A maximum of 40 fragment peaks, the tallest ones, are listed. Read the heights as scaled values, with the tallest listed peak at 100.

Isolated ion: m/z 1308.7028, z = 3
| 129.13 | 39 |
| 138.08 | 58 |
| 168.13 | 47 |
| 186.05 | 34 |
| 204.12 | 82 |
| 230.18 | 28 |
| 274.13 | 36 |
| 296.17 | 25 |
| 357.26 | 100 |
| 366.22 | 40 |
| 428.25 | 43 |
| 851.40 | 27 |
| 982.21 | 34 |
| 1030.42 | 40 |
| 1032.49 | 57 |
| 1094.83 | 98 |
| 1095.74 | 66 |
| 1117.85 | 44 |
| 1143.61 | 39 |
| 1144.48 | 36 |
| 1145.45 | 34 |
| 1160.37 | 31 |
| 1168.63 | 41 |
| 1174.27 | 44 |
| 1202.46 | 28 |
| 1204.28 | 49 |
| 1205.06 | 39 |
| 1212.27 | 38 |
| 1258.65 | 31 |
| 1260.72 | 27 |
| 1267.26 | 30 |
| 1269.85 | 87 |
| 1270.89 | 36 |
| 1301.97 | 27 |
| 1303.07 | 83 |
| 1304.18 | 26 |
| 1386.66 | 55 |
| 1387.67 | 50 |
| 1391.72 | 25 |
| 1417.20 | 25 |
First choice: LSITGTYDLKSVLGQLGITKVFSN(+0.98)GADLSGVTEEAPLK picked at isotope +1 [medium]; else LSITGTYDLKSVLGQ(+0.98)LGITKVFSN(+0.98)GADLSGVTEEAPLK [very low]
Deamidation and a 13C precursor both add about 1 Da.
Precursor neutral mass: 3923.087 Da (M+1 peak)
Ion assignments (top candidate):
357.26	y3
1094.83	b21++
1032.49	y20++
1386.66	y14
1387.67	y14 iso1
1204.28	y35+++
1174.27	y23++
1117.85	y22++ or y32+++
428.25	y4
1168.63	b22++
1030.42	y10
1143.61	y11
129.13	y1-H2O
982.21	y19++
1258.65	y12
1202.46	b23-H2O++
851.40	b8
1391.72	b13
296.17	b3-H2O

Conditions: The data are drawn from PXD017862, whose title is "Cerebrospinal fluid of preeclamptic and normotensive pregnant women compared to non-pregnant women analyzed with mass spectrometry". Material from Homo sapiens was analysed. The sample was digested using trypsin. Run on Orbitrap Fusion Lumos, fragmented with HCD. Expect fragment mass errors of up to 0.5 m/z.